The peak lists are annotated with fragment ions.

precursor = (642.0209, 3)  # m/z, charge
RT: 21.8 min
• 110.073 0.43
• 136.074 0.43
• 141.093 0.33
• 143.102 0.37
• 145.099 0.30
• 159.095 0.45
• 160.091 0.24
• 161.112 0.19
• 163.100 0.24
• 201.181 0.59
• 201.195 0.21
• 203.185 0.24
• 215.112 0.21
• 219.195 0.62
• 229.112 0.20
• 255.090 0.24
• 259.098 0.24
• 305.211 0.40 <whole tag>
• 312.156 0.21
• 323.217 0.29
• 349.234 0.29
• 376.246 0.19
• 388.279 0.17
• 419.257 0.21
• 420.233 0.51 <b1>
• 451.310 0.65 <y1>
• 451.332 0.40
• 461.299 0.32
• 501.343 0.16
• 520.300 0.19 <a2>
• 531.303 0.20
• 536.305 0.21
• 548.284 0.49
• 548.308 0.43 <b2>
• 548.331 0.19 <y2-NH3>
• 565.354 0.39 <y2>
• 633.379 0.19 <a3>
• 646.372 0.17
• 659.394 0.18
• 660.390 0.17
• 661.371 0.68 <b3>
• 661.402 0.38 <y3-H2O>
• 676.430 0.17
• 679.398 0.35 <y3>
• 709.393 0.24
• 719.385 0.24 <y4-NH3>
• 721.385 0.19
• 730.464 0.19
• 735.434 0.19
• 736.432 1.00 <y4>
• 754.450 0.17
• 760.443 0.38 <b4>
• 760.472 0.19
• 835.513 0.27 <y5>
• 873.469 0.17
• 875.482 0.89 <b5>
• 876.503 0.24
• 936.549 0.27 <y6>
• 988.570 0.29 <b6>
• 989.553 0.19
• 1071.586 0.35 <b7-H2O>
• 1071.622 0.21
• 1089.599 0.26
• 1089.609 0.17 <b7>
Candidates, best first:
1. [iTRAQ8plex]-DQIVDLTVGNNK[iTRAQ8plex] - firm, 99%
Chemical formula: C69[13C]14H142N22[15N]2O27
Bonds covered: 11 of 11
Taxon: Homo sapiens
Precursor neutral mass: 1923.041 Da
Order not shown by the fragments: none

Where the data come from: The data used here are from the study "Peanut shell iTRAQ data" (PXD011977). The origin of the sample is Arachis hypogaea. Sample details: run type: fraction series; material: shell; extract: high-pH reversed-phase peptide fraction; itraq channels: mixed treatment conditions. Protease: trypsin. Acquisition instrument: TripleTOF 5600.